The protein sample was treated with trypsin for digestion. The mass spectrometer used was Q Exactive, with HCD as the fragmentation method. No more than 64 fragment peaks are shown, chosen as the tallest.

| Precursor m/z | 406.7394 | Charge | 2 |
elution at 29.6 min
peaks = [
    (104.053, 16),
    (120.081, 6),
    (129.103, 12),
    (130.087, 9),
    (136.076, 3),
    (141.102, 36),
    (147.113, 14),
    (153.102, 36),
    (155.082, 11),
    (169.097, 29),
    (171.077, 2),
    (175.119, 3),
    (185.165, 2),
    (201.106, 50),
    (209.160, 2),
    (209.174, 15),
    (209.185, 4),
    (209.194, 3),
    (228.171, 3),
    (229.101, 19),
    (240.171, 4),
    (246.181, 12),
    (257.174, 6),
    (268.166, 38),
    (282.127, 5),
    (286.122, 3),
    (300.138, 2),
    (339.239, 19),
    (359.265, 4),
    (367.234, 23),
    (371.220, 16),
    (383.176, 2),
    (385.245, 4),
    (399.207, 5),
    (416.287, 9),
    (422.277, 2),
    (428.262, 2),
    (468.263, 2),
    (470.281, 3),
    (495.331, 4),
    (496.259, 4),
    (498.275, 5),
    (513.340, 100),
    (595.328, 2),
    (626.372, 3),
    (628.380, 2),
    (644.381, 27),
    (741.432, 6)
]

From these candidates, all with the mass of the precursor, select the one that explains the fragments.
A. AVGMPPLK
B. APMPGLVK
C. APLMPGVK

APMPGLVK, listed as B.

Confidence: near certain, 99%
Peak labels: immonium M (104.053), y1-H2O (129.103), y1-NH3 (130.087), a2 (141.102), y1 (147.113), internal PG (155.082), b2 (169.097), internal PM-CO (201.106), y2-H2O (228.171), internal PM (229.101), y2 (246.181), y5++ (257.174), internal PGL (268.166), b3-H2O (282.127), internal MPG (286.122), b3 (300.138), y3 (359.265), internal PGLV (367.234), y7++ (371.220), internal PMPG (383.176), internal MPGL (399.207), y4 (416.287), internal PMPGL (496.259), y5 (513.340), internal PMPGLV (595.328), y6 (644.381), y7 (741.432)